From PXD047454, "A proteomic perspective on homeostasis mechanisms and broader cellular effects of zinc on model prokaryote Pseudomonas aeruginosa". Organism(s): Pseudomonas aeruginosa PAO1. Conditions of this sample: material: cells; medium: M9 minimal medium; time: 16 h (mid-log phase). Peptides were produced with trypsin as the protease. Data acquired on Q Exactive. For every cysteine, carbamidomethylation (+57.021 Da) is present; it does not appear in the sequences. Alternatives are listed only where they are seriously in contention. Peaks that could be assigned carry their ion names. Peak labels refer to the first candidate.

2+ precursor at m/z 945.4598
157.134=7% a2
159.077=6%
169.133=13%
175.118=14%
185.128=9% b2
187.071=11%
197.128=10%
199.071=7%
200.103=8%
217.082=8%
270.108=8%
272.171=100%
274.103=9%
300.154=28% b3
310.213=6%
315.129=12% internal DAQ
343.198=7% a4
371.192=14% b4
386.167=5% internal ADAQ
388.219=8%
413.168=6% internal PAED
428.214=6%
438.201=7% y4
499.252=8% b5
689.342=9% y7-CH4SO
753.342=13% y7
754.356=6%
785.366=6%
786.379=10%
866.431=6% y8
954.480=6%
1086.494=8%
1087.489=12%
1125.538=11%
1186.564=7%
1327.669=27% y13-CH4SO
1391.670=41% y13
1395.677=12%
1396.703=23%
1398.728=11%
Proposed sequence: LADAQPAEDLLSLDGM[Oxidation]SK (0.90)
Formula: C79H132N20O31S; Monoisotopic mass: 1888.9088 Da; Error: -2.0 ppm; Intensity explained: 38%; Bond coverage: 7 of 17; From protein: Transcription termination/antitermination protein NusA (nusA, Q9HV54); Residues: 427-444; Neutral mass: 1888.905 Da; Order not fixed by the main ion series: L1-A2, P6-L10, S12-D14, G15-K18